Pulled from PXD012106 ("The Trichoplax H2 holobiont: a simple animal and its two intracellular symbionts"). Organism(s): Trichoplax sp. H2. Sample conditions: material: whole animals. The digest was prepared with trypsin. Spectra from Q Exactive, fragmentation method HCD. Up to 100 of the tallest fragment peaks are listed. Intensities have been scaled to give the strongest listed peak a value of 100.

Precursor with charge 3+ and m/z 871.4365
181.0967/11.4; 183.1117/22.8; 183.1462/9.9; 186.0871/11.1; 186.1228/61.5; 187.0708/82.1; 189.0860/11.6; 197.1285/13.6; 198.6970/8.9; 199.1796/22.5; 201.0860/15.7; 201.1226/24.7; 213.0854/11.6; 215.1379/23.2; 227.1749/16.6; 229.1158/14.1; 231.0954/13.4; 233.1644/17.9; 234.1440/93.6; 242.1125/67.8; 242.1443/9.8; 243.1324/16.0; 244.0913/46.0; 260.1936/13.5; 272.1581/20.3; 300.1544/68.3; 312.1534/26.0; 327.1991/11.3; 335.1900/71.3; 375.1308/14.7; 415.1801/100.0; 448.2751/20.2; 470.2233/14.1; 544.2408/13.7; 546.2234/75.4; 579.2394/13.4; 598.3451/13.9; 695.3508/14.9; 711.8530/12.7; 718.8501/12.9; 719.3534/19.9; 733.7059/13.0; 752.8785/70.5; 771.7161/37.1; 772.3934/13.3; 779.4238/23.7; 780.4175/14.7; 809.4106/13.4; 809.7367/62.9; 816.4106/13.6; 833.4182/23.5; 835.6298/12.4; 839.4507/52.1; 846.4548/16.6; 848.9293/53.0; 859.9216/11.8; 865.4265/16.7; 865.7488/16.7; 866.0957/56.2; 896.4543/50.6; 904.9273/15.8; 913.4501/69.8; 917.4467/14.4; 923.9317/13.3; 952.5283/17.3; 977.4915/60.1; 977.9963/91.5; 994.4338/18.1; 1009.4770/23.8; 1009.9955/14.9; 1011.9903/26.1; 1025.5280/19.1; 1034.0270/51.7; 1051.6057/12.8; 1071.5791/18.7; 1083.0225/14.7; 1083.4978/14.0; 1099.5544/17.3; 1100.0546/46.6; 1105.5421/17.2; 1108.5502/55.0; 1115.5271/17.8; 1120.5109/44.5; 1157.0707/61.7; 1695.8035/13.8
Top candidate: DAIDMLKEFLGRDPDETAFLTSK [very high]
Molecular formula: C115H182N28O39S
Theoretical neutral mass: 2611.2840 Da
Bonds covered: 13 of 22
From protein: Peptidase M3A/M3B catalytic domain-containing protein (TRIADDRAFT_22587, B3RQH1)
Residues: 637-659
Observed mass: 2611.288 Da
Order taken from the database: D1-A2, F9-L10, G11-D13, P14-A18, S22-K23
Ions assigned: 187.0708 [b2] | 189.0860 [internal TS] | 197.1285 [internal LT-H2O] | 201.1226 [internal ID-CO] | 213.0854 [internal DP] | 215.1379 [internal LT] | 229.1158 [internal ID] | 231.0954 [internal ET] | 234.1440 [y2] | 272.1581 [a3] | 300.1544 [b3] | 335.1900 [y3] | 415.1801 [b4] | 448.2751 [y4] | 546.2234 [b5] | 718.8501 [y13^2] | 719.3534 [y13^2 M+1] | 752.8785 [b13^2] | 771.7161 [y20^3] | 809.4106 [y21^3] | 848.9293 [y15^2] | 865.4265 [prec-H2O^3] | 865.7488 [prec-NH3^3] | 904.9273 [y16-NH3^2] | 913.4501 [y16^2] | 977.4915 [y17^2] | 977.9963 [y17^2 M+1] | 1009.4770 [b18^2] | 1025.5280 [y18-NH3^2] | 1034.0270 [y18^2] | 1083.0225 [b19^2] | 1099.5544 [y19^2] | 1108.5502 [y10] | 1157.0707 [y20^2]